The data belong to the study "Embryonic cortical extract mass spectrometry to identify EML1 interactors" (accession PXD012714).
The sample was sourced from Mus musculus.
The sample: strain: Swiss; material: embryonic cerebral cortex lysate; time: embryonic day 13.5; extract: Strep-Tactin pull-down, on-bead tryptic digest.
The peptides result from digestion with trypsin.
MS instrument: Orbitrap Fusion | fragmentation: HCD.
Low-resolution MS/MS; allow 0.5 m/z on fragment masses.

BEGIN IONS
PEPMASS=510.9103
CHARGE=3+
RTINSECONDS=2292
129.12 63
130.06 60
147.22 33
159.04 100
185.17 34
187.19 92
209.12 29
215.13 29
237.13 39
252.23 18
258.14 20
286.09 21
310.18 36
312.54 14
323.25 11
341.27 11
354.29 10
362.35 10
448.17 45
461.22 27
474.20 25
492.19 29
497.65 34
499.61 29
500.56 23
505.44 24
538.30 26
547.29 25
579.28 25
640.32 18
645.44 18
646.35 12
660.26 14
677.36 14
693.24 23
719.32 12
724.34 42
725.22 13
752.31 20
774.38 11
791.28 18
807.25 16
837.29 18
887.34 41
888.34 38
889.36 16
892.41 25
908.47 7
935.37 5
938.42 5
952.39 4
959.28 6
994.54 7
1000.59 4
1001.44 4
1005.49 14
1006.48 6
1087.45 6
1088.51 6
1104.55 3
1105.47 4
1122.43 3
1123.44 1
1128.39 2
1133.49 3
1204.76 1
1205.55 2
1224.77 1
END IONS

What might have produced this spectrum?
GRSFMNNWEVYK
Confidence: very strong

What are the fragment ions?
{"imm(W)": 159.04, "y1-H2O": 129.12, "b4": 448.17, "y5": 724.34, "y2": 310.18, "b8^2": 497.65, "y1": 147.22, "y11^3": 492.19, "y4": 538.30, "b5": 579.28, "b6 or b11^2": 693.24, "b7": 807.25, "y5 isotope": 725.22, "y7-NH3": 935.37, "y7": 952.39, "b9-NH3": 1105.47, "b9-H2O": 1104.55, "b9": 1122.43, "b9 isotope": 1123.44}

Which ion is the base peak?
It is imm(W) at m/z 159.04: the immonium ion of tryptophan.

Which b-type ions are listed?
b4, b5, b7, b8 and b9.